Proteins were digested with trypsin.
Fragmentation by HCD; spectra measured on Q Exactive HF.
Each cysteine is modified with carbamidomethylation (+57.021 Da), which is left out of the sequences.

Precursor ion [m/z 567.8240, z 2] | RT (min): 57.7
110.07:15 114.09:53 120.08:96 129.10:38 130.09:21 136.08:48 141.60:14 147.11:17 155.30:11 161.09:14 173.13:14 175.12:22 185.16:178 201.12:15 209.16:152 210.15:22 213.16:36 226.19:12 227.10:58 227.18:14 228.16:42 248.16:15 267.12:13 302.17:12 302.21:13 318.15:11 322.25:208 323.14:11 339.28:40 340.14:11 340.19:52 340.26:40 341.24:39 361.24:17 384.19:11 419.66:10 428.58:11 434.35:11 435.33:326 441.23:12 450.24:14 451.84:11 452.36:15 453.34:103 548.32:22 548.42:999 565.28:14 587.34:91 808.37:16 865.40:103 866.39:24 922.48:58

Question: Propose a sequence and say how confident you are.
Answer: IVTSFPELTK (prob. 99%)

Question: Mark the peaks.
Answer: 185.16 [a2]; 120.08 [F immonium]; 587.34 [y5]; 922.48 [y8]; 129.10 [y1-H2O]; 213.16 [b2]; 548.32 [b5]; 130.09 [y1-NH3]; 147.11 [y1]; 361.24 [y3]; 248.16 [y2]

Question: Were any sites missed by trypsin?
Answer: It has none.

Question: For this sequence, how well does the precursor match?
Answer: Error in ppm: +0.2 (calculated m/z 567.8239).

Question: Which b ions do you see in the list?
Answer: b2 and b5.

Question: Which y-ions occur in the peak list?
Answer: y1, y2, y3, y5 and y8.